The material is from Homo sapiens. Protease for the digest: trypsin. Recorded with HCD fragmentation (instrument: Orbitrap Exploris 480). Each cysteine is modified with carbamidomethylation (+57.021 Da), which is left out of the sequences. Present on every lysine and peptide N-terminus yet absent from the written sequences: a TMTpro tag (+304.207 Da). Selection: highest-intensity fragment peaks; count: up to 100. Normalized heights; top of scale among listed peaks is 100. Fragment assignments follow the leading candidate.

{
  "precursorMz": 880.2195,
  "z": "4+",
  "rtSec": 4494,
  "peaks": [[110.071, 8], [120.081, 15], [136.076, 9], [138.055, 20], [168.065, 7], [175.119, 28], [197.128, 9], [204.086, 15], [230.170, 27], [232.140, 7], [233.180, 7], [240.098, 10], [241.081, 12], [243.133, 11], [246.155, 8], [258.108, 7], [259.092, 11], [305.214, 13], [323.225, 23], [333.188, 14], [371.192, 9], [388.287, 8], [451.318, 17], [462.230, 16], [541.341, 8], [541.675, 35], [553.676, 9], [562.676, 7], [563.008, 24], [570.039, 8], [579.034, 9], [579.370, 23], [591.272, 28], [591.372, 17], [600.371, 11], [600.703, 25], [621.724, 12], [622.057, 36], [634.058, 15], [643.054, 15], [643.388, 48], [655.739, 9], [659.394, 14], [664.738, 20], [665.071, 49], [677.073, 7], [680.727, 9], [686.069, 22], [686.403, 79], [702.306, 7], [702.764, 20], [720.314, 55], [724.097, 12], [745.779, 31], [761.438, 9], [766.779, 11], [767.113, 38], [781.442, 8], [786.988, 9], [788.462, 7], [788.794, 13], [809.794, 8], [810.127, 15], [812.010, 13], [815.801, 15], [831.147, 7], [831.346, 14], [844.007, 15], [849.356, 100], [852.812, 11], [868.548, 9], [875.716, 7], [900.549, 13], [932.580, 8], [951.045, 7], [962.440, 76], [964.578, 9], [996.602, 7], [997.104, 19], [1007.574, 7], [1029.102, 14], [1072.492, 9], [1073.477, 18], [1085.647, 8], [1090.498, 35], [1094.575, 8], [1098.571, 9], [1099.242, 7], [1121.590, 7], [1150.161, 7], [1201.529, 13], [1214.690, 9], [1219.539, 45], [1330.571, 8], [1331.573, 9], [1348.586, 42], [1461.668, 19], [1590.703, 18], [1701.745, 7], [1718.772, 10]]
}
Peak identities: 175.12 = y1+ +R | 246.16 = y2+ +A | 333.19 = y3+ +S | 462.23 = y4+ +E | 591.27 = y5+ +E | 720.31 = y6+ +E | 849.36 = y7+ +E | 962.44 = y8+ +L | 1090.50 = y9+ +Q | 1219.54 = y10+ +E | 1348.59 = y11+ +E | 1461.67 = y12+ +L | 1590.70 = y13+ +E | 1718.77 = y14+ +Q | 786.99 = b5++ | 844.01 = b6++ +N | 563.01 = b6+++ | 900.55 = b7++ +I | 600.70 = b7+++ | 964.58 = b8++ +Q | 643.39 = b8+++ | 1029.10 = b9++ +E | 686.40 = b9+++ | 1085.65 = b10++ +L | 724.10 = b10+++ | 1150.16 = b11++ +E | 767.11 = b11+++ | 1214.69 = b12++ +E | 810.13 = b12+++ | 852.81 = b13+++ +Q | 702.31 = y6-H2O+ | 831.35 = y7-H2O+ | 1072.49 = y9-H2O+ | 1073.48 = y9-NH3+ | 1201.53 = y10-H2O+ | 1330.57 = y11-H2O+ | 1701.75 = y14-NH3+ | 875.72 = p-H2O++++ | 240.10 = int. QE-H2O | 241.08 = int. EE-H2O | 243.13 = int. EL | 258.11 = int. QE | 259.09 = int. EE | 371.19 = int. IQE | 305.21 = whole tag | 1331.57 = y11-H2O+ isotope
Best hit: KKM[Oxidation]QQNIQELEEQLEEEESAR - confident
Error: -1.8 ppm
Intensity explained: 58%
Cleavages seen: 16 of 20
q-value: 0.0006
Protein match: Myosin-9 (MYH9, P35579)
Organism: Homo sapiens
Observed mass: 3516.849 Da